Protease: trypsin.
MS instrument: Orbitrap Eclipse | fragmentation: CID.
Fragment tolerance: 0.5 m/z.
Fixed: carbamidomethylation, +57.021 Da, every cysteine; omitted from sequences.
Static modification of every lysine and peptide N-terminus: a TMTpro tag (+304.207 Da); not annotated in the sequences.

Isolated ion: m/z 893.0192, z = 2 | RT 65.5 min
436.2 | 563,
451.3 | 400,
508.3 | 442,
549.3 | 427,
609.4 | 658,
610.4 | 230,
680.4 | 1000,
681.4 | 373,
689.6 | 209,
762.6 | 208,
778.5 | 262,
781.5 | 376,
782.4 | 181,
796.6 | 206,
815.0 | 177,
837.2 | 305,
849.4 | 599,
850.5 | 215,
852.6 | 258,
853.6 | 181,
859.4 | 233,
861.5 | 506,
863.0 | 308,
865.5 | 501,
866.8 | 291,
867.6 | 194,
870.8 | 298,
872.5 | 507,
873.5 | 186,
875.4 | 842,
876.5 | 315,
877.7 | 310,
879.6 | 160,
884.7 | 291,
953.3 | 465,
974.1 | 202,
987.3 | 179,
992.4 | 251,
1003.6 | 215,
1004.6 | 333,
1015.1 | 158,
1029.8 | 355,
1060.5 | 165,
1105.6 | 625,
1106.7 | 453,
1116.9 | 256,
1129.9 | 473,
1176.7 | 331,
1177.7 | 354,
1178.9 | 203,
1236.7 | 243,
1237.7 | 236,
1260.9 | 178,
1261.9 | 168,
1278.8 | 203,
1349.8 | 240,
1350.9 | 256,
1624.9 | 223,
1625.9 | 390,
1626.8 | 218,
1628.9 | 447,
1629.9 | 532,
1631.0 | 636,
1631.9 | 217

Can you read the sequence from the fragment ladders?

Precursor m/z 893.0192 at 2+ works out to 1784.024 Da neutral mass.

The y ions, taken from the C-terminus, build up from water plus a proton (19.018):
y1 451.3: +432.3 = K(+304.21)
y2 508.3: +57.0 = G
y3 609.4: +101.1 = T
y4 680.4: +71.0 = A
y? 1004.6: +324.2 = an unresolved gap
y? 1105.6: +101.0 = T
y? 1236.7: +131.1 = M
y? 1349.8: +113.1 = L/I
Interval from the last y ion to the full peptide (MH+): 435.2 = M with the terminal +304.21

The b series is read from the N-terminus and starts from a proton (1.007):
b1 436.2: +435.2 = M with the terminal +304.21
b2 549.3: +113.1 = L/I
b4 781.5: +232.2 = a gap consistent with M + T
b6 992.4: +210.9 = a gap consistent with N + P
b8 1176.7: +184.3 = a gap consistent with A + L/I, or P + S
What is left from the last b ion to MH+ less water: 590.3 = an unresolved gap

Between the cleavages of b 992.4 and y 680.4, by the precursor mass: 113.2 = L/I

Sequence with mass gaps: MLMT[gap 210.9]LATGK. Leu and Ile weigh the same, so both are written L.

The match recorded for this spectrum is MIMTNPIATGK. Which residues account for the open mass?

210.9 Da is NP, whose residues add up to 211.096.
The peptide's calculated mass is 1784.019 Da.

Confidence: 99%
Marked peaks: b1 = 436.2, y1 = 451.3, y2 = 508.3, b2 = 549.3, y3 = 609.4, y3 M+1 = 610.4, y4 = 680.4, y4 M+1 = 681.4, b4 = 781.5, b4 M+1 = 782.4, b6 = 992.4, y7 = 1004.6, y8 = 1105.6, y8 M+1 = 1106.7, b8 = 1176.7, y9 = 1236.7, y9 M+1 = 1237.7, y10 = 1349.8